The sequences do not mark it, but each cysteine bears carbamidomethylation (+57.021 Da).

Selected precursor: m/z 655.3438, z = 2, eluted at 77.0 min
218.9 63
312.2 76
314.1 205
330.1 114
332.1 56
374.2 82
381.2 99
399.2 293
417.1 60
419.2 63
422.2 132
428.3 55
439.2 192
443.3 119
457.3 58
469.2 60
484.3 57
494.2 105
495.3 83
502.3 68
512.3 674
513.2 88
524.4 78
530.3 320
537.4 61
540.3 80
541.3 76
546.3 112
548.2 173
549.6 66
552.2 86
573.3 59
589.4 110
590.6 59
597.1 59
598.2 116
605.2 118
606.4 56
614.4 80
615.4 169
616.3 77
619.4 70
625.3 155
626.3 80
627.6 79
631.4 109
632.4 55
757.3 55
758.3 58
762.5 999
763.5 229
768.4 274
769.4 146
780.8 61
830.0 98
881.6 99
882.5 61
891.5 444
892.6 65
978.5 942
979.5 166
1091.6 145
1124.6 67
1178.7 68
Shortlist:
1. MSISEIPIYTR (99%)
Mods: none; Calculated mass: 1308.6748 Da; Precursor error: -1.3 ppm; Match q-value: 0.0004; From protein: DNA topoisomerase (ATP-hydrolyzing) (parC, Q602B6); Residues: 669-679; Observed mass: 1308.673 Da; Stretches of unproven order: I6-P7, Y9-R11
Matched peaks: 439.2 (y3), 552.2 (y4), 762.5 (y6), 891.5 (y7), 978.5 (y8), 1091.6 (y9), 546.3 (y9++), 1178.7 (y10), 332.1 (b3), 419.2 (b4), 548.2 (b5), 758.3 (b7), 422.2 (y3-NH3), 631.4 (y5-H2O), 314.1 (b3-H2O), 530.3 (b5-H2O), 763.5 (y6 M+1), 892.6 (y7 M+1), 979.5 (y8 M+1)

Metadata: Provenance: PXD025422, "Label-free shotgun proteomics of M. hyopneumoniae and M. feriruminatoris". The study covers Mesomycoplasma hyopneumoniae 232 and Mycoplasma feriruminatoris. The sample: strain: 232; material: cells; medium: Hayflick medium without glucose with 0.5% sodium pyruvate; time: 48 h growth. The digestion used trypsin. Mass spectrometer LTQ Orbitrap Velos, fragmentation CID. Fragment tolerance: 0.5 m/z.